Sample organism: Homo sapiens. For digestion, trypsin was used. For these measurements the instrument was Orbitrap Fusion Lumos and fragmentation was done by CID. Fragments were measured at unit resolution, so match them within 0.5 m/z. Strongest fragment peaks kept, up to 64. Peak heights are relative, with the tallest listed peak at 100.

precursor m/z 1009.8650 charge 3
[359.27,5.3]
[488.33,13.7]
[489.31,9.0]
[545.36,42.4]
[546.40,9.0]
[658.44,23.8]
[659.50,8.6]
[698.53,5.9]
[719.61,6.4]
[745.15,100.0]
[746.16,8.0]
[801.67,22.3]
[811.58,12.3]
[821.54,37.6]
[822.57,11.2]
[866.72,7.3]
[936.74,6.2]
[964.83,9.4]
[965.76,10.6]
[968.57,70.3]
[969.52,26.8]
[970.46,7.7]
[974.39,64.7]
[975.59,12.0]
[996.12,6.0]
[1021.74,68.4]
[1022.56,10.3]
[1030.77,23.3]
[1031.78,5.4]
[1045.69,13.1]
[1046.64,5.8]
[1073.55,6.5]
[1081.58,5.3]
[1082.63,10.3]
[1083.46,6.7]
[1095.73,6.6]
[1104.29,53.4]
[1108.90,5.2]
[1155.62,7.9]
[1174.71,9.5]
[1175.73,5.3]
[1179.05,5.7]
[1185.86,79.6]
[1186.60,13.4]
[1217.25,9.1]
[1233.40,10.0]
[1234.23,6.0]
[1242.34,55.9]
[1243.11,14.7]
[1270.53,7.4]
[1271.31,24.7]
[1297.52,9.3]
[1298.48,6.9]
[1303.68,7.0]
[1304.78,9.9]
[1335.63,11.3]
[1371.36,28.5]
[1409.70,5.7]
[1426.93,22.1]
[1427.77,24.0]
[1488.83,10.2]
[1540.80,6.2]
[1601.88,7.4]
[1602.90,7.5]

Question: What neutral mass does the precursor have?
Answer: By the relation M = (m/z − 1.00728) × 3, M is 3026.573 Da.

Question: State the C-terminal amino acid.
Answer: Arginine, symbol R.

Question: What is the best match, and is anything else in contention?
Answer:
1. (tmt)-QILNLYAEENAIEDTIFYLGEALR - 99%

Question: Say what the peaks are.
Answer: 359.27: y3, 488.33: y4, 545.36: y5, 658.44: y6, 821.54: y7, 968.57: y8, 1081.58: y9, 698.53: b4, 811.58: b5, 1045.69: b7, 1174.71: b8, 1303.68: b9, 1488.83: b11, 745.15: b11²⁺, 1601.88: b12, 801.67: b12²⁺, 974.39: b15²⁺, 1030.77: b16²⁺, 1104.29: b17²⁺, 1185.86: b18²⁺, 1242.34: b19²⁺, 1409.70: y12-NH3, 1021.74: b16-H2O²⁺, 1233.40: b19-H2O²⁺, 1335.63: y23²⁺ or b21²⁺, 546.40: y5+i, 659.50: y6+i, 822.57: y7+i, 969.52: y8+i, 1046.64: b7+i, 1175.73: b8+i, 1602.90: b12+i